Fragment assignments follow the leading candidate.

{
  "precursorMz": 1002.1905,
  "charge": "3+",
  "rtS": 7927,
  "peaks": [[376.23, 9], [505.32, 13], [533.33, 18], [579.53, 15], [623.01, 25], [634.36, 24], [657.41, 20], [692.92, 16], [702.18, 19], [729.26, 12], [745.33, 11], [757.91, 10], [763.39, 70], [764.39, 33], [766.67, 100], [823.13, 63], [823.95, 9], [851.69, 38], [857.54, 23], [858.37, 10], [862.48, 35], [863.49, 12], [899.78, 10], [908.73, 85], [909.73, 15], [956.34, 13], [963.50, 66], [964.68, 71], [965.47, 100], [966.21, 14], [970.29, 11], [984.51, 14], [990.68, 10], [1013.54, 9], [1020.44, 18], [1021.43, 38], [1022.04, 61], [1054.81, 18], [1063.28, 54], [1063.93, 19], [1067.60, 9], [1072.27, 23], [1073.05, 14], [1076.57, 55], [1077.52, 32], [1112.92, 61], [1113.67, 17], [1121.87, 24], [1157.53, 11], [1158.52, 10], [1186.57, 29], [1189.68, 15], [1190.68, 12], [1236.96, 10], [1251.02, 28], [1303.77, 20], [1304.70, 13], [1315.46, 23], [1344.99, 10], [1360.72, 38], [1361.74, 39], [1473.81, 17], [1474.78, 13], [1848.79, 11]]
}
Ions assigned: {"y1 +K[TMT6plex]": 376.23, "y2 +E": 505.32, "y3 +E": 634.36, "y4 +E": 763.39, "y5 +V": 862.48, "y6 +T": 963.50, "y7 +L": 1076.57, "y8 +L": 1189.68, "y9 +N": 1303.77, "y10 +G": 1360.72, "y11 +L": 1473.81, "y20++": 1236.96, "y22++ +SE": 1344.99, "b3 +[TMT6plex]-SSE": 533.33, "b6 +PVQ": 857.54, "b7 +Y": 1020.44, "b8 +H": 1157.53, "b8++": 579.53, "b9++ +S": 623.01, "b11++ +SA": 702.18, "b12++ +E": 766.67, "b13++ +L": 823.13, "b14++ +G": 851.69, "b15++ +N": 908.73, "b16++ +L": 965.47, "b17++ +L": 1021.43, "b18++ +T": 1072.27, "b19++ +V": 1121.87, "b20++ +E": 1186.57, "b21++ +E": 1251.02, "b22++ +E": 1315.46, "y4-H2O": 745.33, "b11-H2O++": 692.92, "b18-H2O++": 1063.28, "y16-NH3++ or y16-H2O++": 984.51, "y4 iso1": 764.39, "b6 iso1": 858.37, "y5 iso1": 863.49, "y7 iso1": 1077.52, "y8 iso1": 1190.68, "y9 iso1": 1304.70, "y10 iso1": 1361.74, "y11 iso1": 1474.78}
Top hit: [TMT6plex]-SSEPVQYHSSAELGNLLTVEEEK[TMT6plex] 99%
PTMs: a TMT 6/10/11-plex tag on the N-terminus and a TMT 6/10/11-plex tag on K23
Chemical formula: C125[13C]8H212N30[15N]2O46
Backbone bonds with an ion: 18 of 22
Source protein: Ral GTPase-activating protein subunit alpha-2 (RALGAPA2, Q2PPJ7)
Protein positions: 1341-1363
Organism: Homo sapiens
Order not fixed by the main ion series: S2-E3, P4-Q6, S10-A11

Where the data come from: The sample was sourced from Homo sapiens. Sample details: run type: fraction series; strain: Jurkat; material: cells; health: T-cell acute lymphoblastic leukemia cell line; time: 4 hours; tmt channels: vehicle (DMSO) x3, ALV1 1 µM, ALV2 1 µM; fraction: 5. Protease used: trypsin. Spectra were acquired by CID fragmentation; the instrument was Orbitrap Fusion Lumos. The fragment scans are low resolution (about ±0.5 m/z).